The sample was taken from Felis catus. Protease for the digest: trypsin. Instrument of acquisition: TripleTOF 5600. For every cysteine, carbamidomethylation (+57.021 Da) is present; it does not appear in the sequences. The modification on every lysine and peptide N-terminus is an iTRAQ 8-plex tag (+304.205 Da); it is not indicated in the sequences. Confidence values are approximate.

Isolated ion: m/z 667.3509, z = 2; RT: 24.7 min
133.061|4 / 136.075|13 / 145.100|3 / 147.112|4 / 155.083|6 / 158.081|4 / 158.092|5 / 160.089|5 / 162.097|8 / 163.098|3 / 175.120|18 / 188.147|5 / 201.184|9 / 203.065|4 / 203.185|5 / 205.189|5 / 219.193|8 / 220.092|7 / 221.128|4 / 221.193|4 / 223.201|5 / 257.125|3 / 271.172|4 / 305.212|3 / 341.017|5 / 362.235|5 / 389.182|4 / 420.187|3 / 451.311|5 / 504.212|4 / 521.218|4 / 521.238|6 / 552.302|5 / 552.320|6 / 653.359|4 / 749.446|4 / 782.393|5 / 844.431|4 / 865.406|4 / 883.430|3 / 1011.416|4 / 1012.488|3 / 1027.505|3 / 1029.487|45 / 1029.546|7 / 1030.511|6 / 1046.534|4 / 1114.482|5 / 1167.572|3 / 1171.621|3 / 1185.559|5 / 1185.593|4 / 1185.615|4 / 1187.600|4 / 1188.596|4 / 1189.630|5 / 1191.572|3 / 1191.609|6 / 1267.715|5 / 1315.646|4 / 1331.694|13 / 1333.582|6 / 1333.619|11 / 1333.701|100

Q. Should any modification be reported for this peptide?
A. The answer is no.

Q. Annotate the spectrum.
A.
| m/z | ion |
|---|---|
| 136.075 | Y immonium |
| 158.092 | y1-NH3 |
| 175.120 | y1 |
| 271.172 | y2-NH3 |
| 305.212 | whole tag |
| 362.235 | b1 |
| 552.320 | y4 |
| 653.359 | b3 |
| 782.393 | b4 |
| 844.431 | y6 |
| 883.430 | b5 |
| 1029.487 | b6-NH3 |

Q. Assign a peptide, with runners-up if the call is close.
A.
  GQYETYLR - near certain

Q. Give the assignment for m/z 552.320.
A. You are looking at y4 at m/z 552.320, which corresponds to the last 4 residues (TYLR), charge 1+.

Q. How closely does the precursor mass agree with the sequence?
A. Since the calculated m/z is 667.3563, the error works out to -8.1 ppm.

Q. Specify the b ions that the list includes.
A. b1, b3, b4 and b5.